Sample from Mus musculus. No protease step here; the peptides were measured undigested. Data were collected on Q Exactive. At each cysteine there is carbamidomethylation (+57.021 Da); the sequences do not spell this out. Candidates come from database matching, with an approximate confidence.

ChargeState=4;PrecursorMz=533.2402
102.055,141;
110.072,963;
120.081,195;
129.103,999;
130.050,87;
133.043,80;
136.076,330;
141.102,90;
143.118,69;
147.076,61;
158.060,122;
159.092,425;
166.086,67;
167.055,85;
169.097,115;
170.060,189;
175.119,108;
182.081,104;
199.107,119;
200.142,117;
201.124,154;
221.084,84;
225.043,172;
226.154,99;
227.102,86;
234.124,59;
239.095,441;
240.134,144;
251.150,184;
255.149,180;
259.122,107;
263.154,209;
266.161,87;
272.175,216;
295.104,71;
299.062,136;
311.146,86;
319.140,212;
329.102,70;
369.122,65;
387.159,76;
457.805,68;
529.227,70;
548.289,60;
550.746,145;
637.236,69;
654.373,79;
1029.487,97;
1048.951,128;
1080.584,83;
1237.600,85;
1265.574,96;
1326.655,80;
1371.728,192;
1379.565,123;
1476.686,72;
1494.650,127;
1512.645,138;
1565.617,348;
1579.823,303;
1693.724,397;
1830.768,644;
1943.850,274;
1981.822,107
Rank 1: WLHKGESQRCPNCGTHY
Assignment confidence: secure, 99%
Also possible: nothing close
Mods: only the fixed ones; Chemical formula: C90H132N30O27S2; Explained intensity: 41%; Measured neutral mass: 2128.932 Da; Stretches of unproven order: G5-E6, S7-N12, C13-T15
Peak labels:
| m/z | ion |
|---|---|
| 110.072 | imm. H |
| 1830.768 | y15 |
| 159.092 | imm. W |
| 1693.724 | y14 |
| 1565.617 | y13 |
| 136.076 | imm. Y |
| 1943.850 | y16 |
| 272.175 | a2 |
| 319.140 | y2 |
| 102.055 | imm. E |
| 1379.565 | y11 |
| 182.081 | y1 |
| 1265.574 | b10-NH3 |
| 133.043 | imm. C(cam) |
| 1476.686 | b12-NH3 |
| 637.236 | y5 |
| 548.289 | b4-NH3 |